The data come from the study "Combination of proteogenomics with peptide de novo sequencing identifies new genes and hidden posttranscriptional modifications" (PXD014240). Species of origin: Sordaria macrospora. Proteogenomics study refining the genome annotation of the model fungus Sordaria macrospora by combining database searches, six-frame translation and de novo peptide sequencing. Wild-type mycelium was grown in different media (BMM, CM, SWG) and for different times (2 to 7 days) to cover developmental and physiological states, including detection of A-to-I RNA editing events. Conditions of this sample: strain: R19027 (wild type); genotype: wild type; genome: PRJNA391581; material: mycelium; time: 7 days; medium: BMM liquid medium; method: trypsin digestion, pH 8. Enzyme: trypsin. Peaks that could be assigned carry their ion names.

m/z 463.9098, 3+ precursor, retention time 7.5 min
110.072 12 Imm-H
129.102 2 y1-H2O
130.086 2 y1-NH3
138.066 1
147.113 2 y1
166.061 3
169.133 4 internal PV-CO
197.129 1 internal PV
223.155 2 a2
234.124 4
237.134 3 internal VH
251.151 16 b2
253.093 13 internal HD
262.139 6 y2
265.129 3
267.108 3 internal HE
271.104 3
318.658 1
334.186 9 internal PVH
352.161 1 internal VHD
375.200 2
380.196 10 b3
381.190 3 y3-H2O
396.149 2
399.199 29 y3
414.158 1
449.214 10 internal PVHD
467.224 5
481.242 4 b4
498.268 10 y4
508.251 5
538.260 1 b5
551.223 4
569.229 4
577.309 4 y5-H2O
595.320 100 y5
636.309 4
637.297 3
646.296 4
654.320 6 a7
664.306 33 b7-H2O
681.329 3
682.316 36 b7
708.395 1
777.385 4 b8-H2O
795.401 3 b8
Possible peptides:
- LHETGGSIPVHDK [99%]
Modifications: none | Formula: C60H96N18O20 | Cleavages seen: 10 of 12 | Observed mass: 1388.708 Da | Order not fixed by the main ion series: L1-H2, G6-S7